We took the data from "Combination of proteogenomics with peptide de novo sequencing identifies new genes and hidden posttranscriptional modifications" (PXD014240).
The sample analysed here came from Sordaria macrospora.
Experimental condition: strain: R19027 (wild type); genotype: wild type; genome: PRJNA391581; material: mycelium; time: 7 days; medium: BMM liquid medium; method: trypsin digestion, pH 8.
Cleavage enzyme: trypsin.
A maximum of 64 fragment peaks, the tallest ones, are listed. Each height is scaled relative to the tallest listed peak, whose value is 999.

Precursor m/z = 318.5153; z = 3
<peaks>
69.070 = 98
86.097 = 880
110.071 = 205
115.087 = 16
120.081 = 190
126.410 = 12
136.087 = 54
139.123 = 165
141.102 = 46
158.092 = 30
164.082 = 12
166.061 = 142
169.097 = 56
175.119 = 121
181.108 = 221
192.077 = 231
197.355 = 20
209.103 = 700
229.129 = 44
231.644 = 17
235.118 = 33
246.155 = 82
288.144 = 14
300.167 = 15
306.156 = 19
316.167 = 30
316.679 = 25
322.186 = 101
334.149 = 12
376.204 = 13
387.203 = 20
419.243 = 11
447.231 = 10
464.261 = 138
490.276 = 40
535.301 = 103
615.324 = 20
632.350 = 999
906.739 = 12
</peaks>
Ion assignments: 175.119 y1 +R; 246.155 y2 +A; 464.261 y4 +FA; 535.301 y5 +A; 632.350 y6 +P; 316.679 y6++; 322.186 b3 +IAH; 419.243 b4 +P; 490.276 b5 +A; 158.092 y1-NH3; 229.129 y2-NH3; 300.167 y3-NH3; 447.231 y4-NH3; 615.324 y6-NH3; 141.102 PA-CO internal; 169.097 PA internal; 181.108 AH-CO internal; 209.103 AH internal; 235.118 HP internal; 306.156 AHP internal; 316.167 PAF internal; 387.203 PAFA internal; 86.097 immonium L/I; 110.071 immonium H; 120.081 immonium F
Best match: IAHPAFAAR (confident, 99%)
Mods: none
Chemical formula: C44H68N14O10
Precursor error: -0.2 ppm
Matched intensity: 84%
Protein: ribonuclease Z (SMACR_05302, A0A8S9A0I5)
Residues: 745-753
Precursor neutral mass: 952.524 Da